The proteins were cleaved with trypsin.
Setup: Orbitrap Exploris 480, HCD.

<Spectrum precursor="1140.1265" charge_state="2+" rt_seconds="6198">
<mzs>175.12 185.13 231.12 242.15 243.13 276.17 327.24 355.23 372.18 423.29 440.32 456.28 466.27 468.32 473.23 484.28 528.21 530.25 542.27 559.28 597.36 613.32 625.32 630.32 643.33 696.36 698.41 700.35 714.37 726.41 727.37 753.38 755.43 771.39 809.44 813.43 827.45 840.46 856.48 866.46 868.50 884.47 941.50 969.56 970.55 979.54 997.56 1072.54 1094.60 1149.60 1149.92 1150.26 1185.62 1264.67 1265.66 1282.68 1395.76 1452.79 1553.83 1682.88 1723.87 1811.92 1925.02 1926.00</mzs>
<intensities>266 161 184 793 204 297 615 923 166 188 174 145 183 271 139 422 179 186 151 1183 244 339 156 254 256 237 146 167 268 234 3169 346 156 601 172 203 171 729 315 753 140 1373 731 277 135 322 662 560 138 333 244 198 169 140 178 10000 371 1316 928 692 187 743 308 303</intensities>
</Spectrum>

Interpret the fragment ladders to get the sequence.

The uncharged mass of the precursor at m/z 1140.1265 (2+) is 2278.238 Da.

y-ion series, C-terminus onward, starting at 19.018 (water plus a proton):
y1 175.12: +156.10 = R
y2 276.17: +101.05 = T
y(n) 559.28: +283.11 = an unread stretch
y(n) 630.32: +71.04 = A
y(n) 727.37: +97.05 = P
y(n) 840.46: +113.09 = L/I
y(n) 941.50: +101.04 = T
y(n) 1072.54: +131.04 = M
y(n) 1185.62: +113.08 = L/I
y(n) 1282.68: +97.06 = P
y(n) 1395.76: +113.08 = L/I
y(n) 1452.79: +57.03 = G
y(n) 1553.83: +101.04 = T
y(n) 1682.88: +129.05 = E
y(n) 1811.92: +129.04 = E
y(n) 1925.02: +113.10 = L/I
Step from the last y ion to MH+: 354.23 = an unread stretch

b ions, from the N-terminus, starting at a proton (1.007):
b2 185.13: +184.12 = a gap consistent with A + L/I
b3 242.15: +57.02 = G
b4 355.23: +113.08 = L/I
b5 468.32: +113.09 = L/I
b6 597.36: +129.04 = E
b7 726.41: +129.05 = E
b8 827.45: +101.04 = T
b9 884.47: +57.02 = G
b10 997.56: +113.09 = L/I
b11 1094.60: +97.04 = P

Putting the steps together: [gap 184.12]GLLEETGLPLMTLPA[gap 283.11]TR. This is not a full sequence. L is written for L/I.

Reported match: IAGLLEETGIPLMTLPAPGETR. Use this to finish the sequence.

184.12 Da is IA, whose residues add up to 184.121.
283.11 Da is PGE, whose residues add up to 283.117.
Calculated mass 2278.224 Da; observed 2278.238 Da.

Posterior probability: 0.90
Marked peaks: 175.12: y1 | 185.13: b2 | 242.15: b3 | 243.13: internal LE | 276.17: y2 | 327.24: a4 | 355.23: b4 | 372.18: internal LEE | 440.32: a5 | 468.32: b5 | 473.23: internal LEET | 559.28: y5 | 597.36: b6 | 630.32: y6 | 698.41: a7 | 726.41: b7 | 727.37: y7 | 809.44: b8-H2O | 827.45: b8 | 840.46: y8 | 856.48: a9 | 866.46: b9-H2O | 884.47: b9 | 941.50: y9 | 969.56: a10 | 979.54: b10-H2O | 997.56: b10 | 1072.54: y10 | 1094.60: b11 | 1185.62: y11 | 1264.67: y12-H2O | 1265.66: y12-NH3 | 1282.68: y12 | 1395.76: y13 | 1452.79: y14 | 1553.83: y15 | 1682.88: y16 | 1811.92: y17 | 1925.02: y18